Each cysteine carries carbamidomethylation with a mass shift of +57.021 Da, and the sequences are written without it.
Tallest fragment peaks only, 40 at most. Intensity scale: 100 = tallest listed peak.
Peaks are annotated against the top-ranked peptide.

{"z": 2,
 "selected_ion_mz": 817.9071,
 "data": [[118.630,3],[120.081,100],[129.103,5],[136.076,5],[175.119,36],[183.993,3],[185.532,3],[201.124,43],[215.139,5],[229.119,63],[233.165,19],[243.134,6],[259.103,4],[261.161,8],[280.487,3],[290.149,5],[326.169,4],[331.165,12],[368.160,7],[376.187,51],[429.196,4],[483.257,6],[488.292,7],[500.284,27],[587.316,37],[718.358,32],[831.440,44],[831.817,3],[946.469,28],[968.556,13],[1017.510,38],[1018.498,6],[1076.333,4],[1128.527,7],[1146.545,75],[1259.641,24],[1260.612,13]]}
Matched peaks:
  175.119 y1 +R
  290.149 y2 +D
  500.284 y4 +PL
  587.316 y5 +S
  718.358 y6 +M
  831.440 y7 +L
  946.469 y8 +D
  1017.510 y9 +A
  1146.545 y10 +E
  1259.641 y11 +I
  229.119 b2 +DL
  376.187 b3 +F
  483.257 y4-NH3
  1128.527 y10-H2O
  201.124 a2
  215.139 IE-CO internal
  233.165 LF-CO internal
  243.134 IE internal
  261.161 LF internal
  429.196 IEAD internal
  120.081 imm(F)
Interpretation: DLFIEADLMSPLDR
Posterior probability: 99%
Modified residues: none
Elemental formula: C72H115N17O24S
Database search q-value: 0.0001
From protein: Vacuolar protein sorting-associated protein 33B (VPS33B, Q9H267)
Observed mass: 1633.800 Da
Residues whose order the peaks leave open: D1-L2, P11-L12

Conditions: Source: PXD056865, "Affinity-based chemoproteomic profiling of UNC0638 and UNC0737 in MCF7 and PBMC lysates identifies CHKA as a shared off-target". Origin (species): Homo sapiens. Sample details: strain: MCF7; material: whole cell lysate; extract: affinity pull-down on immobilised UNC0965 (biotinylated UNC0638). Cleavage enzyme: trypsin. These spectra were measured on Q Exactive. Fragment m/z values are singly charged equivalents where a charge could be assigned, and as recorded otherwise.